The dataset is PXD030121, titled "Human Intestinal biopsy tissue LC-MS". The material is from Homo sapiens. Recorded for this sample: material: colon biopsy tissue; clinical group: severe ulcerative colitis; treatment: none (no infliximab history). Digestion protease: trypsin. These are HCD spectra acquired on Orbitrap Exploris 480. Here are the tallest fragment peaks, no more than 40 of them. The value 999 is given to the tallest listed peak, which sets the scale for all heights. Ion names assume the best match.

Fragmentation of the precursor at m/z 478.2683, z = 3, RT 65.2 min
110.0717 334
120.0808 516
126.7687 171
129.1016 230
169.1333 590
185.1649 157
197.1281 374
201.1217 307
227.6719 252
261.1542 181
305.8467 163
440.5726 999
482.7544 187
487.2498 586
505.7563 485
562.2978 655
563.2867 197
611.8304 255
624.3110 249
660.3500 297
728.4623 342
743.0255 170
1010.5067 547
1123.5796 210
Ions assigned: 110.07 Imm-H, 129.10 y1-H2O, 169.13 PV-CO internal, 197.13 PV internal, 201.12 LS internal, 261.15 y2, 440.57 y11^3+, 487.25 y4, 505.76 y8^2+, 562.30 y9^2+, 611.83 y10^2+, 624.31 y5, 660.35 y11^2+, 1010.51 y8, 1123.58 y9
Shortlist:
1) IPVLSWIHPENK, very strong
PTMs: none; Monoisotopic mass: 1431.7874 Da; Precursor error: -3.0 ppm; Backbone bonds with an ion: 7 of 11; Protein's organism: Homo sapiens; Neutral mass: 1431.783 Da; Residues whose order the peaks leave open: S5-I7, P9-E10, N11-K12